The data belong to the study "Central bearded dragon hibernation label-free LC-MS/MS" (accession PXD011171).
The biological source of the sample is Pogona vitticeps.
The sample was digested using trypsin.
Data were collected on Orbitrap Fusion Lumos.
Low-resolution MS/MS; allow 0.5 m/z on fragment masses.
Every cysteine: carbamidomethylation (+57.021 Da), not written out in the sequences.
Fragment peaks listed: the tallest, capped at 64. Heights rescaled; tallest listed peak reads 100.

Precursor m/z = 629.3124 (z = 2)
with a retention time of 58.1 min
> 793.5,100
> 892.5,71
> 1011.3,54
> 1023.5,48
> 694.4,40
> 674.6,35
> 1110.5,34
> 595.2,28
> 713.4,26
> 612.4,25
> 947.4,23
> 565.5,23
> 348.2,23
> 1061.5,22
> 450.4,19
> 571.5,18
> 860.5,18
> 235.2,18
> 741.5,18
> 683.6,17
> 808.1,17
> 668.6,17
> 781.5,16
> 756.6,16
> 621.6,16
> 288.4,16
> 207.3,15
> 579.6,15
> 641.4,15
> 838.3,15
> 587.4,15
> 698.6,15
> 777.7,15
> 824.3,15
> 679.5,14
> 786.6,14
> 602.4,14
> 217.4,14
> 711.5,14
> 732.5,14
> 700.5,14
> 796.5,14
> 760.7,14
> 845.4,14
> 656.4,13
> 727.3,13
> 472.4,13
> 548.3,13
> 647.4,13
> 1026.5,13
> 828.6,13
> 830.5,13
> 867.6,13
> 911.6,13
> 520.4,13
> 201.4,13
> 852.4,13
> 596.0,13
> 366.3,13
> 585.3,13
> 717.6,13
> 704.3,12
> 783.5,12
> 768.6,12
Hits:
1. FSMVVEDGFVK [0.99]
Molecular formula: C58H88N12O17S | Mass error: -0.7 ppm | Cleavages seen: 7 of 10 | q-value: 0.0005 | Observed mass: 1256.610 Da | Residues whose order the peaks leave open: G8-K11
Ions assigned: 450.4 y4+; 565.5 y5+; 694.4 y6+; 793.5 y7+; 892.5 y8+; 1023.5 y9+; 1110.5 y10+; 235.2 b2+; 366.3 b3+; 548.3 y5-NH3+; 348.2 b3-H2O+; 207.3 a2+